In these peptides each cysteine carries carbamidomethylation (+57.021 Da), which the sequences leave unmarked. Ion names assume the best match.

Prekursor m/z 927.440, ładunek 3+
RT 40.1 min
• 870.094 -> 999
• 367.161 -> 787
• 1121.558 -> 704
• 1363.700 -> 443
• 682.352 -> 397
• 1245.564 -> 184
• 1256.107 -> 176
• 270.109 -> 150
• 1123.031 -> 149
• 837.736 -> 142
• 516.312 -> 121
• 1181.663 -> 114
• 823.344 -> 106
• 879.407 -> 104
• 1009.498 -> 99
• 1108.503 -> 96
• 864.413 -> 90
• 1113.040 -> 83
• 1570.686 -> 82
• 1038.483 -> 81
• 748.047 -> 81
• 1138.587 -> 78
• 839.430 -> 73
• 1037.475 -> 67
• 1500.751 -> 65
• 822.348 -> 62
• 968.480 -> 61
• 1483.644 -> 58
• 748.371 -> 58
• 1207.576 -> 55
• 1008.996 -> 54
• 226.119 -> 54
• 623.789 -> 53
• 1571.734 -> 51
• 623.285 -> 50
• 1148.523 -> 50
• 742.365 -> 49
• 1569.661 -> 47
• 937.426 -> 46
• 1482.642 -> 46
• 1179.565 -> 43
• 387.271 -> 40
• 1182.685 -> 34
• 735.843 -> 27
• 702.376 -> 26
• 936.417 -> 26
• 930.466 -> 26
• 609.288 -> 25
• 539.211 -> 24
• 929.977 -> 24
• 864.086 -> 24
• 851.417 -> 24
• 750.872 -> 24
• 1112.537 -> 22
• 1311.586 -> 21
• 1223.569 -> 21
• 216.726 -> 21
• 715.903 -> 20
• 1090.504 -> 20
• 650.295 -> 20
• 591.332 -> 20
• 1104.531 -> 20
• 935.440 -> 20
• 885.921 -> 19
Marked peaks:
226.119	int PQ
270.109	b3
367.161	b4
387.271	y3
516.312	y4
539.211	b6
682.352	y12(2+)
702.376	y6
742.365	y13-NH3(2+)
750.872	y13(2+)
837.736	y23(3+)
839.430	y7
870.094	y24(3+)
929.977	y16(2+)
968.480	y8
1008.996	y18(2+)
1009.498	y18(2+)+i
1112.537	y20-H2O(2+)
1113.040	y20-NH3(2+)
1121.558	y20(2+)
1138.587	y10
1207.576	y22(2+)
1245.564	b24-NH3(2+)
1256.107	y23(2+)
1363.700	y12
1500.751	y13
ID: GDPPGDPQGTWTAHPQGLEHADELVR (0.99)
Mods: none
Molecular formula: C120H178N36O41
Theoretical neutral mass: 2779.2950 Da
Matched intensity: 72%
Measured neutral mass: 2779.298 Da

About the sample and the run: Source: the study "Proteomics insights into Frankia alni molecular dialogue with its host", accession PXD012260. organism=Frankia alni ACN14a. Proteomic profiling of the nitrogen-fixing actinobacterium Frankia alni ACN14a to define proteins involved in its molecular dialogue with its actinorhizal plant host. Proteins briefly run into SDS-PAGE, excised as a single band, trypsin-digested; peptides analysed by nanoLC-MS/MS on a Q Exactive HF. The sample: strain: ACN14a. Protein digestion was performed with trypsin.